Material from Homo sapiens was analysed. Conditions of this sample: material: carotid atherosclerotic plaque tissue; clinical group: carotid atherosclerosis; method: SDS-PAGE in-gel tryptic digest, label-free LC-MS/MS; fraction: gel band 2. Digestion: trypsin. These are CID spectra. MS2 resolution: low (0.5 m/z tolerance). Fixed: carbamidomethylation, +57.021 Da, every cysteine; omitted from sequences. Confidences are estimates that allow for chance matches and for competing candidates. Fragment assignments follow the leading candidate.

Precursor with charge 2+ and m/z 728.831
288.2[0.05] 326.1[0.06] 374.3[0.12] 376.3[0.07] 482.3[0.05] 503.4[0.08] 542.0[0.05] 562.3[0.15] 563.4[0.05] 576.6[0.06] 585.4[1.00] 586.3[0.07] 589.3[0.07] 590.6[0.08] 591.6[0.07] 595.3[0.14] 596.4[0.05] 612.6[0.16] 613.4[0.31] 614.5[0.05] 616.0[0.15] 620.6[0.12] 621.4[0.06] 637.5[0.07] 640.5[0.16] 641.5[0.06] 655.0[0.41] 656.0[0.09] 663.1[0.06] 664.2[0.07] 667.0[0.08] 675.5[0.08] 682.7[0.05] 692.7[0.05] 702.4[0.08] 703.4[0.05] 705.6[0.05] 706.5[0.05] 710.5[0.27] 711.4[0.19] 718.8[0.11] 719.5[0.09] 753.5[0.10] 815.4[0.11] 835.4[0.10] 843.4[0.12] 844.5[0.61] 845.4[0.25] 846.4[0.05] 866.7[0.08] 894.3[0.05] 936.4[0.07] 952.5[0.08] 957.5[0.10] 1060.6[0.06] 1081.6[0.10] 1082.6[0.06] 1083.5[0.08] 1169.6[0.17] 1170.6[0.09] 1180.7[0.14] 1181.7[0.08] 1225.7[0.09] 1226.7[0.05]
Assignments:
* 585.4 = y10^2
* 844.5 = y7
* 613.4 = b6
* 710.5 = b7
* 845.4 = y7 isotope
* 1169.6 = y10
* 595.3 = b6-18
* 374.3 = y3
* 957.5 = y8
* 1170.6 = y10 isotope
* 1083.5 = b10
* 288.2 = b3
* 596.4 = b6-18 isotope
* 614.5 = b6 isotope
* 482.3 = b5-18
Match: TDAPDLPEEN[Deamidated]QAR
Confidence: 90%
Elemental formula: C59H93N17O26; Bond coverage: 5 of 12; Protein match: Complement C5 (C5, P01031); Order not fixed by the main ion series: T1-A3, P4-D5, E8-N10, Q11-R13